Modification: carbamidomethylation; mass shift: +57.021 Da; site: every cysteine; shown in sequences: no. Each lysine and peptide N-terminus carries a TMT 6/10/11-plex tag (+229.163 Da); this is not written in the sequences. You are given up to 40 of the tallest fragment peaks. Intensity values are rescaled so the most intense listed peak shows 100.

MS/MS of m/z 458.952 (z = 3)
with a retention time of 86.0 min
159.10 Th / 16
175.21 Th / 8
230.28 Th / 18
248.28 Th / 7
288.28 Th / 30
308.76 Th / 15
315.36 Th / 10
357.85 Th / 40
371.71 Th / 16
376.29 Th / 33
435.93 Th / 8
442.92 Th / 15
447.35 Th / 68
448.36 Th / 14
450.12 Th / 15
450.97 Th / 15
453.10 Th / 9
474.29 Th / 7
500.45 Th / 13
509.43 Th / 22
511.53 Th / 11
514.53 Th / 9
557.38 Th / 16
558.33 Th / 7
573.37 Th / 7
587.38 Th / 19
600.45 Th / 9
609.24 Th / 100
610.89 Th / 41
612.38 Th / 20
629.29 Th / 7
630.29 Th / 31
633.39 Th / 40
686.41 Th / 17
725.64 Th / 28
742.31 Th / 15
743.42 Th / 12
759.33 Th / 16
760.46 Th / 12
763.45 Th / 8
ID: RGWIWAK
Probability correct: 99%
Molecular formula: C61[13C]8H105N15[15N]2O12; Calculated monoisotopic mass: 1373.8338 Da; Cleavages seen: 4 of 6; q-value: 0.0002; Protein: L-type lectin-like domain-containing protein (PAPYR_3401, A0ABQ8URN2); Precursor neutral mass: 1373.834 Da; Stretches of unproven order: R1-W3
Marked peaks: 159.10 [imm. W], 315.36 [b3++], 371.71 [b4++], 376.29 [y1], 447.35 [y2], 448.36 [y2 isotope], 453.10 [precursor-H2O+++], 500.45 [b6++], 612.38 [b3-NH3], 629.29 [b3], 633.39 [y3], 742.31 [b4]

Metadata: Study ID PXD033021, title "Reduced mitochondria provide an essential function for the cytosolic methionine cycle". The sample analysed here came from Paratrimastix pyriformis. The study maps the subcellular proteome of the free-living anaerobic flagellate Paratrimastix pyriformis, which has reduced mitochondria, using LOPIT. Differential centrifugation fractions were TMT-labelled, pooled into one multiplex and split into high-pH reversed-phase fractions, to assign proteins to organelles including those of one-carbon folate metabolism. The sample: material: cells; tmt channels: differential centrifugation subcellular fractions (LOPIT). The digestion used trypsin. MS/MS on Orbitrap Fusion, fragmentation by CID. MS2 resolution: low (0.5 m/z tolerance).